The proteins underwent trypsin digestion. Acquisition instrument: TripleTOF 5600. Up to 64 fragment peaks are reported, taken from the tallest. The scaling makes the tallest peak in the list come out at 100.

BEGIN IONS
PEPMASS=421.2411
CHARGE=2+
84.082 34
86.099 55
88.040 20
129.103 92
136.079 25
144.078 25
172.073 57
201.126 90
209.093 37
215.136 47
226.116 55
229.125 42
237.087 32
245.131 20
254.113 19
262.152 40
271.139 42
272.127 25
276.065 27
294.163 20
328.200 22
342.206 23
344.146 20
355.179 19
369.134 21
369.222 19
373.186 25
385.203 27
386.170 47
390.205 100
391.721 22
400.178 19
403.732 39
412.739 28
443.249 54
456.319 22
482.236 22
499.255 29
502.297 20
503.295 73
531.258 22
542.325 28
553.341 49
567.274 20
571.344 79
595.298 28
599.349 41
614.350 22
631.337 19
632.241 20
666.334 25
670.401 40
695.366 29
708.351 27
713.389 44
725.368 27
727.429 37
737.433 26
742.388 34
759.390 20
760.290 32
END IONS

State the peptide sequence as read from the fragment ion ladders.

Charge 2+ and m/z 421.2411 put the neutral mass of the precursor at 840.468 Da.

Series: y; read from: C-terminus; start: water plus a proton (19.018):
y(n) 456.319: +437.301 = residues left unassigned
y(n) 571.344: +115.025 = D
y(n) 670.401: +99.057 = V
y(n) 727.429: +57.028 = G
Intact peptide (MH+) less the final y ion: 114.05 = N

b ladder (N-terminus first), start = proton (1.007):
b2 172.073: +171.066 = possibly G + N
b3 271.139: +99.066 = V
b4 386.170: +115.031 = D
b(n) 695.366: +309.196 = residues left unassigned
(MH+ - H2O) less the final b ion: 128.10 = K

What the steps support is NGVD{309.196}K; they leave the rest open.

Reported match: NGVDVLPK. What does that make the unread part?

309.196: VLP, 309.205 by calculation
Calculated mass 840.471 Da; observed 840.468 Da.

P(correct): 0.98
Fragment matches: imm. L/I at 86.10, imm. D at 88.04, y(1)-H2O at 129.10, a(2) at 144.08, b(2) at 172.07, b(3)-NH3 at 254.11, b(3) at 271.14, b(4)-NH3 at 369.13, b(4) at 386.17, y(4) at 456.32, y(5)-H2O at 553.34, y(5) at 571.34, y(6) at 670.40, b(7) at 695.37, y(7) at 727.43